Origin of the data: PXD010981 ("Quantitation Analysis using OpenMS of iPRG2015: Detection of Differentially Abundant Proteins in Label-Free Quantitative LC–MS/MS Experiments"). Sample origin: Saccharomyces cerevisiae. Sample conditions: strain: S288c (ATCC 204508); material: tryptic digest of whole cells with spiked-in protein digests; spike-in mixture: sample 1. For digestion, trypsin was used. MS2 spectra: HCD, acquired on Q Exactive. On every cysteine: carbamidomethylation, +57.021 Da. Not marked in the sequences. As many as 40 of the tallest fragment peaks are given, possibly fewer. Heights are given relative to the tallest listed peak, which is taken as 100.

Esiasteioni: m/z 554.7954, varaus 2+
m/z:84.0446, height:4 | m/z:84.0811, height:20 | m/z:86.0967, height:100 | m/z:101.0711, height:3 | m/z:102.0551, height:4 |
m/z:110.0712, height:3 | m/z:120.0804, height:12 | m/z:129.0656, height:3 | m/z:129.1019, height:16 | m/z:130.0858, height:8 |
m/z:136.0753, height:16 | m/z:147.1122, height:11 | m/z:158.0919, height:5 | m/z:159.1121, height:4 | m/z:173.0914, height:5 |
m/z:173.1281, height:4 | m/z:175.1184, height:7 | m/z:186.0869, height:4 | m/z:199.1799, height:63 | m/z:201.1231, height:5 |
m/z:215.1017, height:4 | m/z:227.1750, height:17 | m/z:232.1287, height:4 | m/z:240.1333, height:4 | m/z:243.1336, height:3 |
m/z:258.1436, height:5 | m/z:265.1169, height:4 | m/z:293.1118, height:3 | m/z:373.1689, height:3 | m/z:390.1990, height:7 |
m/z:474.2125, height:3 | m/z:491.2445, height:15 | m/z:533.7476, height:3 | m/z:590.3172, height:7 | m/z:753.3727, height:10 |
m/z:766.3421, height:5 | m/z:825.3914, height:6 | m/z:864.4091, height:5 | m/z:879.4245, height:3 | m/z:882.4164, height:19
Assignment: LIEYVTNEK
Posterior probability: 0.99
Mods: none
Chemical formula: C50H81N11O17
Theoretical neutral mass: 1107.5812 Da
Error: -4.5 ppm
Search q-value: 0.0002
Taxon: Saccharomyces cerevisiae
Observed mass: 1107.576 Da
Fragment assignments: immonium E-H2O = 84.0446, immonium K-NH3 = 84.0811, immonium L/I = 86.0967, immonium E = 102.0551, y1-H2O = 129.1019, y1-NH3 = 130.0858, immonium Y = 136.0753, y1 = 147.1122, int(VT-CO) = 173.1281, a2 = 199.1799, int(VT) = 201.1231, b2 = 227.1750, int(IE) = 243.1336, y2-H2O = 258.1436, int(EY-CO) = 265.1169, int(EY) = 293.1118, y3-NH3 = 373.1689, y3 = 390.1990, y4-NH3 = 474.2125, y4 = 491.2445, y5 = 590.3172, y6 = 753.3727, y7-H2O = 864.4091, y7 = 882.4164